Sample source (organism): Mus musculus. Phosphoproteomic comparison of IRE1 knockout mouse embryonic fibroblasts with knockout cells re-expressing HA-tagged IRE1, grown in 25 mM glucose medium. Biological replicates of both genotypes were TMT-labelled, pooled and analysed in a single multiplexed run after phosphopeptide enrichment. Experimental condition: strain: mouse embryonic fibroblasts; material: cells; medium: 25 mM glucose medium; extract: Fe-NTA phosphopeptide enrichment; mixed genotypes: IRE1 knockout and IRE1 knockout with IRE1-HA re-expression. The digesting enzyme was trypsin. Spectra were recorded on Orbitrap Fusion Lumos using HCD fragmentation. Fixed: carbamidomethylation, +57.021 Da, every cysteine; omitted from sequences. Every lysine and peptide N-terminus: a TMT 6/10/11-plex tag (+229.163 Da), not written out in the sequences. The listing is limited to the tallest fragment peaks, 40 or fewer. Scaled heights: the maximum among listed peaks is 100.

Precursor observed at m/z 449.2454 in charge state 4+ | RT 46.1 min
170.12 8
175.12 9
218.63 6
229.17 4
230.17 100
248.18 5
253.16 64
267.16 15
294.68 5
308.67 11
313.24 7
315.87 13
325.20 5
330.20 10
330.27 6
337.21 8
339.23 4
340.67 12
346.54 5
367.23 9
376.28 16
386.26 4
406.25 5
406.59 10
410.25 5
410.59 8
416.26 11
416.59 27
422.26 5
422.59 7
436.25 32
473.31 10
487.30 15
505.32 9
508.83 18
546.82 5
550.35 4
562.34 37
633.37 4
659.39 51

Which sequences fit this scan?
1. HS(+79.97)PM(+15.99)KPGEK | high, 99%

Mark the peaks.
y_1 = 376.28, y_2 = 505.32, y_3 = 562.34, y_4 = 659.39, y_4^2+ = 330.20, y_5^2+ = 508.83, b_1 = 367.23, y_2-H2O = 487.30, b_2-H3PO4 = 436.25, b_2-H3PO4^2+ = 218.63, b_3-H3PO4^2+ = 267.16, b_4-H3PO4^2+ = 340.67, a_1 = 339.23, tag ion = 230.17

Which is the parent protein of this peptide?
DNA ligase 3 (Lig3, P97386), residues 905 to 913.

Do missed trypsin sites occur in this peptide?
Count: 0.

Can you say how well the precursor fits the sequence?
Error +0.5 ppm vs. calculated m/z 449.2452.

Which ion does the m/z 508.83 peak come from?
m/z 508.83: y_5^2+, the last 5 residues (KPGEK), charge 2+.